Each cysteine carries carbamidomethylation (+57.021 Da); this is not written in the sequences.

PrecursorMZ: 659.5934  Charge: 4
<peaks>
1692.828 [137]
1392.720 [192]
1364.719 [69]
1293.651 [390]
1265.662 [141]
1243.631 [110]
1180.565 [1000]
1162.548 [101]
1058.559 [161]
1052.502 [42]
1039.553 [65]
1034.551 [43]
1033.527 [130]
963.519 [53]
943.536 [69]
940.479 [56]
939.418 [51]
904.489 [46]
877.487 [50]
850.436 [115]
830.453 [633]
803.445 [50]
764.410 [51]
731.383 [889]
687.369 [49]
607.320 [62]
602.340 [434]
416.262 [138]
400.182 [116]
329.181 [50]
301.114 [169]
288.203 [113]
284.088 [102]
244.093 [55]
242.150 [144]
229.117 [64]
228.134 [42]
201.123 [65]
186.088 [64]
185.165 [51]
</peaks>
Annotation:
186.09 int(GQ)
201.12 int(VT)
228.13 int(QV)
229.12 int(VE)
242.15 b2
244.09 int(QD)
288.20 y2
301.11 int(GQD)
400.18 int(VGQD)
416.26 y3
602.34 y4
607.32 b5
731.38 y5
803.45 b7
830.45 y6
904.49 b8
943.54 y7
1033.53 b9
1058.56 y8
1162.55 b10-H2O
1180.57 b10
1265.66 a11
1293.65 b11
1364.72 a12
1392.72 b12
1692.83 b15
Call: LQVEHPVTEM[Oxidation]IVGQDLVEWQIR (very strong, 99%)
Chemical formula: C117H187N31O36S
Backbone bonds with an ion: 15 of 21
Precursor neutral mass: 2634.344 Da

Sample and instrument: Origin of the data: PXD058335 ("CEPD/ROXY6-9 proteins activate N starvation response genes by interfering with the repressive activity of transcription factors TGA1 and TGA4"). The sample was prepared from Arabidopsis thaliana. Conditions of this sample: strain: Col-0; material: root; treatment: biotin 150 µM, 1 h; extract: streptavidin pull-down of biotinylated proteins. Cleaved with trypsin. Instrument for these spectra: Q Exactive HF. These are deconvoluted peaks, so an ion of higher charge, the precursor included, can appear at its 1+ m/z.